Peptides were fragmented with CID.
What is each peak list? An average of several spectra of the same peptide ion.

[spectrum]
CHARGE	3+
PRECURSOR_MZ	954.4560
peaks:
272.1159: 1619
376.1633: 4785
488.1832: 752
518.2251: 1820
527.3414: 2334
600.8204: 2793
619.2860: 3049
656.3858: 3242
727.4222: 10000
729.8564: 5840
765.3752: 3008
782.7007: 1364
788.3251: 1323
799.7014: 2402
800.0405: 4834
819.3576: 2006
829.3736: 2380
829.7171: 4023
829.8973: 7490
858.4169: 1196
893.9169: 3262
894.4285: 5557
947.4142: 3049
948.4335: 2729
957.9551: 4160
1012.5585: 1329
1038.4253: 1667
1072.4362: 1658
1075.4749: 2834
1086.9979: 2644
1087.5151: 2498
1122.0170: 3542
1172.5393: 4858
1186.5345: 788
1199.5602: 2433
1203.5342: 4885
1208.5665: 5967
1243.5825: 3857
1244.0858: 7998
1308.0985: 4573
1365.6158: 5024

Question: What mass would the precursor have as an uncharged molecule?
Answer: 2860.346 Da, from (m/z − 1.00728) × 3.

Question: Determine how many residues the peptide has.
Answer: The peptide is 28 residues long.

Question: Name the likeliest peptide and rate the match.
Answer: KTVVVEAPSTSTEEAEGAQQEATAAEDI
How sure: 99%
Runners-up: nothing close

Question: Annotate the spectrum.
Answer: 272.1159 = int(AAE), 376.1633 = y3, 518.2251 = y5, 527.3414 = b5, 600.8204 = b12++, 619.2860 = y6, 656.3858 = b6, 727.4222 = b7, 729.8564 = b14++, 765.3752 = b15++, 819.3576 = y8, 829.8973 = b16++, 858.4169 = b17++, 893.9169 = b18++, 894.4285 = b18++ 13C, 947.4142 = y9, 948.4335 = p-H2O+++, 957.9551 = b19++, 1012.5585 = b10, 1075.4749 = y10, 1122.0170 = b22++, 1172.5393 = b23++, 1199.5602 = b24-NH3++, 1203.5342 = y12, 1243.5825 = b25++, 1244.0858 = b25++ 13C, 1308.0985 = b26++, 1365.6158 = b27++

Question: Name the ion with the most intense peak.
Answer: The m/z 727.4222 peak is b7, meaning the first 7 residues (KTVVVEA), charge 1+.

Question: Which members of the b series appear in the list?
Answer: b5, b6, b7, b10, b12, b14, b15, b16, b17, b18, b19, b22, b23, b25, b26 and b27.

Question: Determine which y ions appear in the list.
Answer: y3, y5, y6, y8, y9, y10 and y12.